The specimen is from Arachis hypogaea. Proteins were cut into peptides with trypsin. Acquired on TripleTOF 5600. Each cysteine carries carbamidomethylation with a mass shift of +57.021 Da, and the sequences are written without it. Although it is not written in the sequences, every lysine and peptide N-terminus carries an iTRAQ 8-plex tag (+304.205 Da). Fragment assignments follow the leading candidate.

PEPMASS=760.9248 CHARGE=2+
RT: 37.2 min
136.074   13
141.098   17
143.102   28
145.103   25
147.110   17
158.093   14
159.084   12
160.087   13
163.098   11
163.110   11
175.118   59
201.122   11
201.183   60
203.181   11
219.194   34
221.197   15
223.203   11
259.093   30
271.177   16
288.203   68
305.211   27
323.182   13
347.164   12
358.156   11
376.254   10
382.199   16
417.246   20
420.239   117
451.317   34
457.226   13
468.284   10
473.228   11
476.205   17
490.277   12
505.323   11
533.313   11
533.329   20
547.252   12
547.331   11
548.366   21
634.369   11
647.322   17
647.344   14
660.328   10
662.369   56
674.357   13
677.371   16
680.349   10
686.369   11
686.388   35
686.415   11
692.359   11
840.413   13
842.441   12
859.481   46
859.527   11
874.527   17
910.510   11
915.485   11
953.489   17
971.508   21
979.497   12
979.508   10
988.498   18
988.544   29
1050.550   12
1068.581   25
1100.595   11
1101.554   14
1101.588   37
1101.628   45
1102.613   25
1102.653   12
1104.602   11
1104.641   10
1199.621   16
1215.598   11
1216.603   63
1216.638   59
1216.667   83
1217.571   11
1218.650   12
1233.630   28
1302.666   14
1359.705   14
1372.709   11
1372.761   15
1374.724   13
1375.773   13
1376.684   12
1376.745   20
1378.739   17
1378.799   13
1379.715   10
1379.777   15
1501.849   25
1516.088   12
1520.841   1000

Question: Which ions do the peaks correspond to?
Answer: 175.118 -> y1; 288.203 -> y2; 417.246 -> y3; 647.344 -> y5; 859.481 -> y7; 988.544 -> y8; 1101.628 -> y9; 420.239 -> b1; 533.329 -> b2; 662.369 -> b3; 874.527 -> b5; 1104.602 -> b7; 1233.630 -> b8; 158.093 -> y1-NH3; 271.177 -> y2-NH3; 971.508 -> y8-NH3; 505.323 -> a2; 634.369 -> a3; 1520.841 -> prec; 305.211 -> cleaved tag

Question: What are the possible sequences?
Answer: DLEVITEELR
Estimated confidence: high, 99%

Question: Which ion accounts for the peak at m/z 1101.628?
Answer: It is y9 at m/z 1101.628: the last 9 residues (LEVITEELR), charge 1+.

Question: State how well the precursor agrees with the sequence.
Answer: Against the calculated m/z of 760.9273, the error is -3.3 ppm.

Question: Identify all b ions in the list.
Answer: b1, b2, b3, b5, b7 and b8.

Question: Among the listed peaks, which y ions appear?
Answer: y1, y2, y3, y5, y7, y8 and y9.